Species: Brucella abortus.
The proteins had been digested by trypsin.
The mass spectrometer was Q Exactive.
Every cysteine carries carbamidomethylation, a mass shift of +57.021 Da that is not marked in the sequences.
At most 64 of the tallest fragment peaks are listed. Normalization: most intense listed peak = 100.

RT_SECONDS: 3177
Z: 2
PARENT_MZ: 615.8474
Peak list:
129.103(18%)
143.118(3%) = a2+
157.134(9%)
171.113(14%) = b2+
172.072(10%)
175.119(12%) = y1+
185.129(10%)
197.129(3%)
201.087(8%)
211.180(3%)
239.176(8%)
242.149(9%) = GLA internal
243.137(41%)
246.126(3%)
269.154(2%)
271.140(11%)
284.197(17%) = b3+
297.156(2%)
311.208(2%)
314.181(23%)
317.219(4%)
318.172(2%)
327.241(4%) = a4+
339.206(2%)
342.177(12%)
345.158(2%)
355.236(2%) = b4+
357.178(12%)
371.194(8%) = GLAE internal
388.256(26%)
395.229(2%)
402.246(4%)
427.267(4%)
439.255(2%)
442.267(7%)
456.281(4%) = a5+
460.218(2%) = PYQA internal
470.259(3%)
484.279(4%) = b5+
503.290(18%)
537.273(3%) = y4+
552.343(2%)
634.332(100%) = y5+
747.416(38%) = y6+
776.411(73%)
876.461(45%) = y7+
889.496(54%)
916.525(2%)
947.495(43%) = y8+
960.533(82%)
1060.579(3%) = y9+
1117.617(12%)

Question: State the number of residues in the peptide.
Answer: It contains 11 residues.

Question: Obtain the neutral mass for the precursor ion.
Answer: Multiplying (m/z − 1.00728) by 2 gives a neutral mass of 1229.680 Da.

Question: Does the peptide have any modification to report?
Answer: No, none to report.

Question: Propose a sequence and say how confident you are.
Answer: LGLAELPYQAR (firm)
Probable second peptide in the scan: GGGVALCLTNLR/2 at m/z 615.84, with b3+ = 172.072, b4+ = 271.140, b5+ = 342.177, y3+ = 402.246, y6+ = 776.411, y7+ = 889.496, y8+ = 960.533